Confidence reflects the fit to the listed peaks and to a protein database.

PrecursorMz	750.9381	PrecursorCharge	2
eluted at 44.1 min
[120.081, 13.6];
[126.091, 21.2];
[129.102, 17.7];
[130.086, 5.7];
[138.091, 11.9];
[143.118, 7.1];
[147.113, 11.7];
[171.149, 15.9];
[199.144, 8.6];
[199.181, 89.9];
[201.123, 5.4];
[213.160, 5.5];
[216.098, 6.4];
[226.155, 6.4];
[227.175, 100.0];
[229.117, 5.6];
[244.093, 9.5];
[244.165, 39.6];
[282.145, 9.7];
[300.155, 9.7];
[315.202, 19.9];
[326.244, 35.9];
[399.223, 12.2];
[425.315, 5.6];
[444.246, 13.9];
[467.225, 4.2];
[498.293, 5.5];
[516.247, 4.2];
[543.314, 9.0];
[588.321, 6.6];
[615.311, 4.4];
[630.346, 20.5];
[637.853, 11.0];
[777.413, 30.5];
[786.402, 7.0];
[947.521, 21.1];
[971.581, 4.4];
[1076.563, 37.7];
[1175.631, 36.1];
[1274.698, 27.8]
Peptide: LIVVEK[Acetyl]FSVEAPK (0.90)
Mods: acetylation on K6
Monoisotopic mass: 1499.8599 Da
Mass error: +1.1 ppm
Explained intensity: 93%
Neutral mass: 1499.862 Da
Order taken from the database: none
Peak labels: 120.081 immonium F, 126.091 immonium K(ac)-NH3, 129.102 y1-H2O, 130.086 y1-NH3, 143.118 immonium K(ac), 147.113 y1, 171.149 int. VV-CO, 199.144 int. VV, 199.181 a2, 201.123 int. VE-CO, 213.160 int. IV, 226.155 y2-H2O, 227.175 b2, 229.117 int. VE, 244.165 y2, 282.145 int. EK[Acetyl]-H2O, 300.155 int. EK[Acetyl], 315.202 y3, 326.244 b3, 399.223 int. VEK[Acetyl], 425.315 b4, 444.246 y4, 498.293 int. VVEK[Acetyl], 543.314 y5, 588.321 y10 2+, 630.346 y6, 637.853 y11 2+, 777.413 y7, 947.521 y8, 1076.563 y9, 1175.631 y10, 1274.698 y11

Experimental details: Recorded for this sample: method: data-dependent acquisition. Proteins were subjected to digestion with trypsin. Precursors were fragmented using HCD.